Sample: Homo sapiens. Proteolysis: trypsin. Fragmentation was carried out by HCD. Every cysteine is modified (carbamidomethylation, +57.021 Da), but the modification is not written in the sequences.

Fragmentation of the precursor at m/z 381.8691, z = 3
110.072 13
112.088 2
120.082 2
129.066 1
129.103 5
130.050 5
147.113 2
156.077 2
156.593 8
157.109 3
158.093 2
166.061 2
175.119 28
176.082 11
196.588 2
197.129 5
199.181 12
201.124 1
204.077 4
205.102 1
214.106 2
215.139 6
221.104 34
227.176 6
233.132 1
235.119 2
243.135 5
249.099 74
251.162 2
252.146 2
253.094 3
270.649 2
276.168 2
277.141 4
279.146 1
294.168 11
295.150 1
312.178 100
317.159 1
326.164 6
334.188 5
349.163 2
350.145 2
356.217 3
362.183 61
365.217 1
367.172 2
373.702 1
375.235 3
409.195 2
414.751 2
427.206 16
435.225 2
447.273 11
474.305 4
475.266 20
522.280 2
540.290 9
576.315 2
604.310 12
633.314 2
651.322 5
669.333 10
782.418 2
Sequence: [Gln->pyro-Glu]-QHLLEIDHR, probability 99%
Modified residues: cyclisation to pyroglutamate on the N-terminus; Elemental formula: C50H78N16O15; Monoisotopic mass: 1142.5833 Da; Error: +1.9 ppm; Intensity explained: 86%; Backbone bonds with an ion: 7 of 8; Protein: WD repeat-containing protein 62 (WDR62, O43379); Residues: 754-762
Peak annotations: {"110.072": "imm H", "112.088": "imm R-NH3", "156.593": "y2++", "157.109": "y1-H2O", "158.093": "y1-NH3", "175.119": "y1", "199.181": "internal-LL-CO", "205.102": "y3-H2O++", "214.106": "y3++", "215.139": "internal-LE-CO", "221.104": "a2", "227.176": "internal-LL", "243.135": "internal-LE", "249.099": "b2", "253.094": "internal-DH", "270.649": "y4++", "294.168": "y2-H2O", "295.150": "y2-NH3", "312.178": "y2", "326.164": "y5-H2O++", "334.188": "a3", "356.217": "internal-LLE", "362.183": "b3", "409.195": "y3-H2O", "427.206": "y3", "447.273": "a4", "475.266": "b4", "522.280": "y4-H2O", "540.290": "y4", "576.315": "a5", "604.310": "b5", "651.322": "y5-H2O", "669.333": "y5", "782.418": "y6"}